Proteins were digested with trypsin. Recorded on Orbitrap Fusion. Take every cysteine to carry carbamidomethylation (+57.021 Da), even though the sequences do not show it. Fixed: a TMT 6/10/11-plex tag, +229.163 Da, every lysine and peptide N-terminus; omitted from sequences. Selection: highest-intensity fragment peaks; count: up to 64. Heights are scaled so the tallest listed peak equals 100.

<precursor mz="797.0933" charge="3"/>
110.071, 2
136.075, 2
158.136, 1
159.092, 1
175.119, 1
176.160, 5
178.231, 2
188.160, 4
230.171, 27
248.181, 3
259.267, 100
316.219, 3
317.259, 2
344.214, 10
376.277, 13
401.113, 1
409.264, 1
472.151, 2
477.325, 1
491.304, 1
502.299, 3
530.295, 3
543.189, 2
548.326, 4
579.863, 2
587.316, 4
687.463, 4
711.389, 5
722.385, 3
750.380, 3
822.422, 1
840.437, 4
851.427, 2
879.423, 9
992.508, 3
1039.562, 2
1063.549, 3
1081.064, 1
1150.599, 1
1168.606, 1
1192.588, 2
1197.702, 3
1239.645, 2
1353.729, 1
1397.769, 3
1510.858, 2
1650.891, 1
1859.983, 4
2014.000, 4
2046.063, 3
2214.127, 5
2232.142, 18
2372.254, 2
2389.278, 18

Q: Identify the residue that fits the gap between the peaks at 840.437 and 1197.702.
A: The difference is 357.265, which corresponds to lysine (K) with a TMT 6/10/11-plex tag, residue mass 357.258.

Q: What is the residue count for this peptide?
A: Number of residues: 14.

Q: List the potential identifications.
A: NWGYELAEKEYGDK [99%]

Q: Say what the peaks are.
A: [(136.08, "Y immonium"), (159.09, "W immonium"), (230.17, "cleaved tag"), (316.22, "a1+"), (344.21, "b1+"), (376.28, "y1+"), (491.30, "y2+"), (502.30, "a2+"), (530.30, "b2+"), (548.33, "y3+"), (587.32, "b3+"), (711.39, "y4+"), (722.39, "a4+"), (750.38, "b4+"), (822.42, "y5-H2O+"), (840.44, "y5+"), (851.43, "a5+"), (879.42, "b5+"), (992.51, "b6+"), (1063.55, "b7+"), (1192.59, "b8+"), (1197.70, "y6+"), (1397.77, "y8+"), (1510.86, "y9+"), (1859.98, "y12+"), (2014.00, "b13+"), (2046.06, "y13+"), (2389.28, "precursor+")]

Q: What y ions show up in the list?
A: y1, y2, y3, y4, y5, y6, y8, y9, y12 and y13.

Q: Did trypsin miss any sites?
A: Yes, 1; the enzyme did not cut after K9.

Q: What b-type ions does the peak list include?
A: b1, b2, b3, b4, b5, b6, b7, b8 and b13.

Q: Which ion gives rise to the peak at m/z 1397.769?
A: What appears at m/z 1397.769 is y8+, namely the last 8 residues (AEKEYGDK), charge 1+.